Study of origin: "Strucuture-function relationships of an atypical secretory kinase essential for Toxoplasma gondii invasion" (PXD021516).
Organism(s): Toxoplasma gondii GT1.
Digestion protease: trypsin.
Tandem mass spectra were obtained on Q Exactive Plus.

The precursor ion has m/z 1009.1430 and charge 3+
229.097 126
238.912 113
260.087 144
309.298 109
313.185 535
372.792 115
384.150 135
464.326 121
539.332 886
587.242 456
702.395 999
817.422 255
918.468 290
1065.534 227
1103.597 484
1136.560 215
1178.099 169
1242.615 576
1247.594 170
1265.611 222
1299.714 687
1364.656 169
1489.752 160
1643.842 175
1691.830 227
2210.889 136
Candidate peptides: {"SGDAAM(ox)VNMEPSKPMVVEAFTDYPPLGR": "40%", "SGDAAMVNM(ox)EPSKPMVVEAFTDYPPLGR": "40%", "SGDAAMVNMEPSKPM(ox)VVEAFTDYPPLGR": "10%"}
The fragments leave the site open.
What each peak is (top candidate): 702.395 is y6, 539.332 is y5, 313.185 is int PSK, 918.468 is y8, 817.422 is y7, 1691.830 is y15, 1065.534 is y9, 1265.611 is y11, 1136.560 is y10, 1247.594 is y11-H2O, 260.087 is b3, 384.150 is b5-H2O